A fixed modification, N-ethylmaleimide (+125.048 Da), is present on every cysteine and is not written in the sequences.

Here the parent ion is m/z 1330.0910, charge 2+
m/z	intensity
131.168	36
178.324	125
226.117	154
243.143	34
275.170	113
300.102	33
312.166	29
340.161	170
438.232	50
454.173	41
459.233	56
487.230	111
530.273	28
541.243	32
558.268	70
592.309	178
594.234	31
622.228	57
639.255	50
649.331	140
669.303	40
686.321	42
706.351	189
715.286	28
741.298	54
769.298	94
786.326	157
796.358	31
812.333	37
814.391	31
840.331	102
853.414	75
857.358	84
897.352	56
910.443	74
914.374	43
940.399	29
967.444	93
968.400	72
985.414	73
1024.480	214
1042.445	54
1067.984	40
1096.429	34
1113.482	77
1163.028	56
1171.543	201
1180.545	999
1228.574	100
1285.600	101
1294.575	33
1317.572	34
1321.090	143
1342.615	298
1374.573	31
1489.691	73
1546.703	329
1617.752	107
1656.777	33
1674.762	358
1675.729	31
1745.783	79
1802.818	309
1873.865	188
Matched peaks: 275.170 = y3, 438.232 = y4, 592.309 = y6, 649.331 = y7, 706.351 = y8, 853.414 = y9, 910.443 = y10, 967.444 = y11, 1024.480 = y12, 1171.543 = y13, 1228.574 = y14, 1285.600 = y15, 1342.615 = y16, 1489.691 = y17, 1546.703 = y18, 1617.752 = y19, 1674.762 = y20, 1745.783 = y21, 1802.818 = y22, 1873.865 = y23, 1067.984 = y25++, 1180.545 = y27++, 1294.575 = y28++, 300.102 = b2, 639.255 = b5, 786.326 = b6, 857.358 = b7, 914.374 = b8, 985.414 = b9, 1042.445 = b10, 1113.482 = b11, 1317.572 = b13, 1374.573 = b14, 622.228 = b5-NH3, 769.298 = b6-NH3, 840.331 = b7-NH3, 897.352 = b8-NH3, 968.400 = b9-NH3, 1321.090 = prec-H2O++, 226.117 = int PQ, 340.161 = int PQN, 454.173 = int CPQ, 487.230 = int PQNF, 558.268 = int PQNFA
First choice: ACPQNFAGAGAGFGGGFGGGFGGPGYGAK
Probability correct: 99%
Calculated mass: 2658.1710 Da
Share of listed intensity explained: 88%
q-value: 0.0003
Order not fixed by the main ion series: P3-Q4, P24-G25, G27-K29

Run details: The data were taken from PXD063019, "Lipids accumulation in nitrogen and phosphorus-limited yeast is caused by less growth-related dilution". The study covers Yarrowia lipolytica and Rhodotorula toruloides. Conditions of this sample: strain: IFO0880; material: cells; method: label-free data-dependent acquisition, Orbitrap Fusion Lumos. The peptides come from proteins digested with trypsin. Dissociation method: HCD.